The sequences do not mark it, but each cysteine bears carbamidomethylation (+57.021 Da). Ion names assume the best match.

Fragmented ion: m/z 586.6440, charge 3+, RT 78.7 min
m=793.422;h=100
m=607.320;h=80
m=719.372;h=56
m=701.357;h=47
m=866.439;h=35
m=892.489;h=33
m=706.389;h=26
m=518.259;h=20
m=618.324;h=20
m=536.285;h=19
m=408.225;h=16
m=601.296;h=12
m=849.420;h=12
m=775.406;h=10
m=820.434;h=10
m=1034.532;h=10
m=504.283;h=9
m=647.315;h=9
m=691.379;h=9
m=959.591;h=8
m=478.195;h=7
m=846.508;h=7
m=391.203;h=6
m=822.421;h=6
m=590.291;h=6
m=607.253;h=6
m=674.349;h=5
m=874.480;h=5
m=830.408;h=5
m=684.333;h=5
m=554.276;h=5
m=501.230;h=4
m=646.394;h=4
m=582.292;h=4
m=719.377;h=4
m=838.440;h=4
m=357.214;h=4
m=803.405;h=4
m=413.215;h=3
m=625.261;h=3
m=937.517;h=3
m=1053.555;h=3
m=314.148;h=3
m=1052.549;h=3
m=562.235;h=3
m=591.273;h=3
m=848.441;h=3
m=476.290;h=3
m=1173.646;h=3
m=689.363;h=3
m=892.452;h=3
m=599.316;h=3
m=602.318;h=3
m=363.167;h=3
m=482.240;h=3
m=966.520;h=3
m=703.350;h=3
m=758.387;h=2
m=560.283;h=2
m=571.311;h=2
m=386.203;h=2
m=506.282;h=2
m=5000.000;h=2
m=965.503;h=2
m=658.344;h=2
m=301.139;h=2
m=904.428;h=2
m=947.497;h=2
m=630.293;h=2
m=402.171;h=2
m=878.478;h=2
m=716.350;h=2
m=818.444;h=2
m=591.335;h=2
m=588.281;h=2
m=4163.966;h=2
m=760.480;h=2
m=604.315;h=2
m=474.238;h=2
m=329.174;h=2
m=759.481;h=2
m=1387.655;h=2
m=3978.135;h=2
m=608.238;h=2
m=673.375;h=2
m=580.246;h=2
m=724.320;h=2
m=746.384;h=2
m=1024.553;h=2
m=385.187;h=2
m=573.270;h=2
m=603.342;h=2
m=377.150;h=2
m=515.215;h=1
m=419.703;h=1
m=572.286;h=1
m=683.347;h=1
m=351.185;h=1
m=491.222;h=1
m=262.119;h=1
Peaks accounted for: y3 = 408.23 | y4 = 536.29 | y5 = 607.32 | y6 = 706.39 | y7 = 793.42 | y8 = 892.49 | y12²⁺ = 701.36 | b3 = 357.21 | b4 = 504.28 | b5 = 618.32 | b6 = 719.37 | b7 = 866.44 | b8 = 965.50 | b9 = 1052.55 | y3-NH3 = 391.20 | y5-NH3 = 590.29 | y6-NH3 = 689.36 | y7-H2O = 775.41 | y8-H2O = 874.48 | b5-NH3 = 601.30 | b6-H2O²⁺ = 351.19 | b7-H2O = 848.44 | b7-NH3 = 849.42 | b8-H2O = 947.50 | b9-H2O = 1034.53 | b9-NH3²⁺ = 518.26 | a4 = 476.29 | a6 = 691.38 | a8 = 937.52 | a9 = 1024.55 | FN internal = 262.12 | AQN internal = 314.15 | FNT internal = 363.17 | SVAQ internal = 386.20 | VAQN internal = 413.22 | DFNT internal = 478.20 | b9 isotope = 1053.56
Top hit: KIDFNTFVSVAQNFK
Match confidence: high
Mods: none | Precursor mass error: -2.6 ppm | Explained intensity: 76% | Cleavages seen: 10 of 14 | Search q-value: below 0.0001 | Residues the ladder does not order: K1-D3, N13-K15

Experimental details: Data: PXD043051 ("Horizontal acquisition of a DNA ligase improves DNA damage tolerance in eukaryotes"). Species sampled: Adineta vaga. Sample details: material: whole animal soluble protein extract. Digestion protease: trypsin. What were the spectra measured on? timsTOF Pro.